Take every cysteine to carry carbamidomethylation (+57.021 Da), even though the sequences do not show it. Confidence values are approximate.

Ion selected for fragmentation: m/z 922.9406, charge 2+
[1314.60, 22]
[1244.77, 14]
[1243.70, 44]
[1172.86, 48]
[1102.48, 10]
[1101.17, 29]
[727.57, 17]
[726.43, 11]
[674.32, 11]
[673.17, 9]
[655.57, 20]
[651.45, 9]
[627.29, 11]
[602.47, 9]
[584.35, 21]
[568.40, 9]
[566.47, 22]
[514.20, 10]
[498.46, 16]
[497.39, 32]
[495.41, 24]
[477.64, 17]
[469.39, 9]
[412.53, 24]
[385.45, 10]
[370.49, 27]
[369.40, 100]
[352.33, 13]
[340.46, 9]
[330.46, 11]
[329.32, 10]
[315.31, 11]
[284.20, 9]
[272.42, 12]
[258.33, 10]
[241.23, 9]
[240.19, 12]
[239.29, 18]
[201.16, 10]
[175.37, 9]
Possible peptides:
1. EAAGTTAAAGTGGTTEQ(+0.98)PPR 0.90
Mass error: +6.4 ppm
Cleavages seen: 8 of 19
From protein: U4/U6.U5 tri-snRNP-associated protein 1 (Sart1, Q9Z315)
Residues: 12-31
Residues the ladder does not order: E1-A2, A3-G4, A9-T15, E16-Q17
Fragment ions: 175.37 y1+; 369.40 y3+; 627.29 y5+; 1172.86 y12+; 1243.70 y13+; 1314.60 y14+; 201.16 b2+; 329.32 b4+; 602.47 b7+; 352.33 y3-NH3+; 412.53 b5-H2O+; 584.35 b7-H2O+; 655.57 b8-H2O+; 726.43 b9-H2O+; 272.42 y2+ or b3+; 370.49 y3+ 13C; 1244.77 y13+ 13C

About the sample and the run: Species sampled: Mus musculus. Sample conditions: material: retina; genotype: RhoP23H/WT heterozygous; health: retinitis pigmentosa model (autosomal dominant). The protease here was trypsin. How were the spectra acquired? On Orbitrap Fusion Lumos, using HCD. The fragment scans are low resolution (about ±0.5 m/z).